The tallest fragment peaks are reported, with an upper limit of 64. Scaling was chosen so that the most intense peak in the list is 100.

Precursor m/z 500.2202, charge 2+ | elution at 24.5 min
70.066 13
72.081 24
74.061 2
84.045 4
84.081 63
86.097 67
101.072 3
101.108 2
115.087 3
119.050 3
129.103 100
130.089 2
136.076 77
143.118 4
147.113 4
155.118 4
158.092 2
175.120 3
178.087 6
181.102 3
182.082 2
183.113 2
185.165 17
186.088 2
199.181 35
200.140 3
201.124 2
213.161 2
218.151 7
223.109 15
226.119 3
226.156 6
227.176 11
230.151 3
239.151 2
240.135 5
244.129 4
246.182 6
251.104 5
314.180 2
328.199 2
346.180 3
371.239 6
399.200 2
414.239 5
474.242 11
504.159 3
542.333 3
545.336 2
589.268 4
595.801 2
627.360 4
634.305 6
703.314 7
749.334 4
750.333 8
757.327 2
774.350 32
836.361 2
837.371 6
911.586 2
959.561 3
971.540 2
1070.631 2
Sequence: YSDGSDEVK
How sure: confident
Modifications: none; Chemical formula: C41H62N10O19; Monoisotopic mass: 998.4193 Da; Error: +6.6 ppm; Intensity explained: 49%; Bonds covered: 5 of 8; From protein: Protein SGT1 homolog (SUGT1, Q9Y2Z0); Residues: 317-325; Taxon: Homo sapiens; Order not shown by the fragments: G4-E7
Fragment matches: 72.08 (immonium V), 84.05 (immonium E-H2O), 84.08 (immonium K-NH3), 101.11 (immonium K), 129.10 (y1-H2O), 130.09 (y1-NH3), 136.08 (immonium Y), 147.11 (y1), 223.11 (a2), 246.18 (y2), 251.10 (b2), 634.31 (y6), 749.33 (y7), 836.36 (y8)

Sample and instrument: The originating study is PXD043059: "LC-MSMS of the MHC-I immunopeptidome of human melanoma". The sample derives from Homo sapiens. The sample: extract: MHC class I immunoprecipitated peptides. Protease: none. Instrument used: orbitrap.